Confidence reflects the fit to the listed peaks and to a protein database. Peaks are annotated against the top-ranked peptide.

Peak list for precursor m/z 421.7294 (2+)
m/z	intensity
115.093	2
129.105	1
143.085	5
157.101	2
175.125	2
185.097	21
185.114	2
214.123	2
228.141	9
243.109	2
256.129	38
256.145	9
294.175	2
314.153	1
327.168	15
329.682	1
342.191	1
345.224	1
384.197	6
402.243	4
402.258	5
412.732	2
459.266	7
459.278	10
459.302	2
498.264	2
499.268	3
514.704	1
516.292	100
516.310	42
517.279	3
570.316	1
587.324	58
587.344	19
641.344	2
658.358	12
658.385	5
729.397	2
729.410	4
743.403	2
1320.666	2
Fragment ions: 175.13 = y1 +R; 345.22 = y3 +AV; 402.24 = y4 +G; 459.27 = y5 +G; 516.29 = y6 +G; 587.32 = y7 +A; 294.18 = y7²⁺; 658.36 = y8 +A; 329.68 = y8²⁺; 729.40 = y9 +A; 185.10 = b2 +(ac)-AA; 256.13 = b3 +A; 327.17 = b4 +A; 384.20 = b5 +G; 499.27 = y6-NH3; 570.32 = y7-NH3; 641.34 = y8-NH3; 157.10 = a2; 228.14 = a3; 412.73 = precursor-H2O²⁺; 143.09 = internal AA; 214.12 = internal AAA; 243.11 = internal AGGG
Candidates, best first:
1) (ac)-AAAAGGGAVR (99%)
Monoisotopic mass: 841.4406 Da
Precursor error: +4.3 ppm
Backbone bonds with an ion: 8 of 9
Precursor neutral mass: 841.444 Da
Order taken from the database: A8-V9

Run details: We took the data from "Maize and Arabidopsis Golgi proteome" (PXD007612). The study covers Arabidopsis thaliana and Zea mays. Sucrose-gradient flotation centrifugation of membranes, optional free-flow electrophoresis fractionation, acetone precipitation, overnight trypsin digestion; nanoLC on C18 ChromXP trap and analytical columns (120 min) coupled to a TripleTOF 5600 plus. Digestion of the proteins employed trypsin. The measurements were made on TripleTOF 5600.